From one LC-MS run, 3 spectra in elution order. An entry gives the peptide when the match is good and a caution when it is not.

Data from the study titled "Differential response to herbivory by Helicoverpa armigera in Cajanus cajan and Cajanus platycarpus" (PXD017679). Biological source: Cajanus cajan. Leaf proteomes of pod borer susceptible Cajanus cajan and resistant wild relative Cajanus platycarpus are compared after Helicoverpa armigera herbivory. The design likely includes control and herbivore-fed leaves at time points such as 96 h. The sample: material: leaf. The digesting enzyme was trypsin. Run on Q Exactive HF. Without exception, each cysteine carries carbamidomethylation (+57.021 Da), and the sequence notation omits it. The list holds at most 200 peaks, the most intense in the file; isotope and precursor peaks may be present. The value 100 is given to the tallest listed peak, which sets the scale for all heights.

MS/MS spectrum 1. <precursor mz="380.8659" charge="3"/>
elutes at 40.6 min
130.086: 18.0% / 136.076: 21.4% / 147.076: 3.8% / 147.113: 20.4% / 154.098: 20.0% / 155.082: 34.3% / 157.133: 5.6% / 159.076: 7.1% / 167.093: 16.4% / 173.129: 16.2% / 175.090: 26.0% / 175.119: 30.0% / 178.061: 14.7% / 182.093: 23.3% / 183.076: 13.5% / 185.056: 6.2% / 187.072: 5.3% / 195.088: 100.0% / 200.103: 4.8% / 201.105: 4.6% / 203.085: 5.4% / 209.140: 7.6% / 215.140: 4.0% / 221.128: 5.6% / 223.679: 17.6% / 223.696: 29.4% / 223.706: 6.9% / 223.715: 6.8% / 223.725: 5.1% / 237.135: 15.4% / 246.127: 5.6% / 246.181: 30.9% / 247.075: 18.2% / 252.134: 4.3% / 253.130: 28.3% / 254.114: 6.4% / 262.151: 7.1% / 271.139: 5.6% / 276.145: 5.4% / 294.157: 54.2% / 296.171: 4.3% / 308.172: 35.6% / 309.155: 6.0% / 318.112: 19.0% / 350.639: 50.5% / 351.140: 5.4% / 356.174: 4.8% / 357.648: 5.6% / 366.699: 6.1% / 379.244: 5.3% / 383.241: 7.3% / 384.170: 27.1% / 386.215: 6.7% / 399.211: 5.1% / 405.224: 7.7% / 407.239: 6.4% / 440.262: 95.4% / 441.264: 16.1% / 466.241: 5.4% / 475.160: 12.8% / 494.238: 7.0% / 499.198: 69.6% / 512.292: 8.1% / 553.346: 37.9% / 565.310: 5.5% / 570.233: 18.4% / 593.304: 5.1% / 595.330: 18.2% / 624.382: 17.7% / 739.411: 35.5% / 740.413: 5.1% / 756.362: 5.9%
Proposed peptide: not identified

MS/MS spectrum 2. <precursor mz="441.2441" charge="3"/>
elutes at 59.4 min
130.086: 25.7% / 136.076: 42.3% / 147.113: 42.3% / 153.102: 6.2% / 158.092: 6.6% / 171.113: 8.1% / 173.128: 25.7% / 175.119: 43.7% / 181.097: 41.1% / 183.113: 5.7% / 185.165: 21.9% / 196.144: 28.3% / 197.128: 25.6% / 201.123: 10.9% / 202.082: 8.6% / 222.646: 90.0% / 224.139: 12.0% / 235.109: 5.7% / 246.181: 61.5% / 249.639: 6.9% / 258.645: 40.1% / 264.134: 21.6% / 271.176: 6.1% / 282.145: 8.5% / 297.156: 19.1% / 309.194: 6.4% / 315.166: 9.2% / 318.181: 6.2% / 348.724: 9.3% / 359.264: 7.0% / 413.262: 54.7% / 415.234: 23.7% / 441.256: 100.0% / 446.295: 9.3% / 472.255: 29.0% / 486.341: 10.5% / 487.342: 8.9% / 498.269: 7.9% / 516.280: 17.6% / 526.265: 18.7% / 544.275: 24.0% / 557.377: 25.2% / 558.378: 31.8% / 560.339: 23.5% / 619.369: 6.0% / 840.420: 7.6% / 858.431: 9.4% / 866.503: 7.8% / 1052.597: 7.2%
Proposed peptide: unidentified

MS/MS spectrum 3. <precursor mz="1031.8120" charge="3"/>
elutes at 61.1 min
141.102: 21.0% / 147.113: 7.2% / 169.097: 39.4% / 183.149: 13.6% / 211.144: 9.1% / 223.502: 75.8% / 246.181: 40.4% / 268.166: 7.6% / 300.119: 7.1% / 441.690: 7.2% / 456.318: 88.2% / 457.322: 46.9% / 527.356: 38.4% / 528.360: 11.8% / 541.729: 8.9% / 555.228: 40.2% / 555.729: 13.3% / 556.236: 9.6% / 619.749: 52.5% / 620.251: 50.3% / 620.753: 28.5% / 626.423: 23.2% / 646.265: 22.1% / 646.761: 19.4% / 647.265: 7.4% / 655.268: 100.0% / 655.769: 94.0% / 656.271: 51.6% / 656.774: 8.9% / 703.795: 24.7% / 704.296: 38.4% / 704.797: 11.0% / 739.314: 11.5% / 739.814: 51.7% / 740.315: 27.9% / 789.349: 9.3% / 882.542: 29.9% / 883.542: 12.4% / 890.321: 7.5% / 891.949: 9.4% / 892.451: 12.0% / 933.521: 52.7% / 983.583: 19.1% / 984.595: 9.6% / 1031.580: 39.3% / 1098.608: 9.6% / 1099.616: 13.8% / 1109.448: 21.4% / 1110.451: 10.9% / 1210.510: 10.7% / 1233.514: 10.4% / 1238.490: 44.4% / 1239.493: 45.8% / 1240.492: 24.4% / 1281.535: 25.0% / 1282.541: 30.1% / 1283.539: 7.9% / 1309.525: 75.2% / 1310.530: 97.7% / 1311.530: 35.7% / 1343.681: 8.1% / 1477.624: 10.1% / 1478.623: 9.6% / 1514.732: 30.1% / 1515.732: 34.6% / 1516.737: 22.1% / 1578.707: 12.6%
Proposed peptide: no peptide assigned